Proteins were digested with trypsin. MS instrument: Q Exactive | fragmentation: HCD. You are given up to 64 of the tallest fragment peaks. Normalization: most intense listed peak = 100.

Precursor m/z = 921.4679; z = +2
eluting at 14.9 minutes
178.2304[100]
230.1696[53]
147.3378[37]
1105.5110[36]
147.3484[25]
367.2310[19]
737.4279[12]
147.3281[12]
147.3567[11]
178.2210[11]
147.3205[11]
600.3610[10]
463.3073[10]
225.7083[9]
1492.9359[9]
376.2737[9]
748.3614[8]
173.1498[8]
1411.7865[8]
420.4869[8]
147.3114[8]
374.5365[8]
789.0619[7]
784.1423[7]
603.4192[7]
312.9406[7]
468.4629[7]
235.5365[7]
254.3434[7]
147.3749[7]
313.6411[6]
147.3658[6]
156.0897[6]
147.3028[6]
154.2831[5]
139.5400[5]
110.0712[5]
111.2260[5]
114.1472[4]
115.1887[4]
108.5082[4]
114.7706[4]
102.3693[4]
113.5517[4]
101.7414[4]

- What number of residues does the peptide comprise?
  Residues: 11.

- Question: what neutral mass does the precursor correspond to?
  By the relation M = (m/z − 1.00728) × 2, M is 1840.921 Da.

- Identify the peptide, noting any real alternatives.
  (tmt)-HHEDEIDHHSK(tmt)
Chance of being right: 99%

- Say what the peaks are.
  110.0712 is Imm-H, 230.1696 is tag ion, 367.2310 is b1, 376.2737 is y1, 463.3073 is y2, 600.3610 is y3, 737.4279 is y4, 748.3614 is b4, 1105.5110 is b7

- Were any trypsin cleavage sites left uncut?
  No, none.

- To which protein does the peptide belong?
  ATPase inhibitor, mitochondrial (Atp5if1, Q03344), residues 73 to 83 (not unique: other genes encoding it, 1).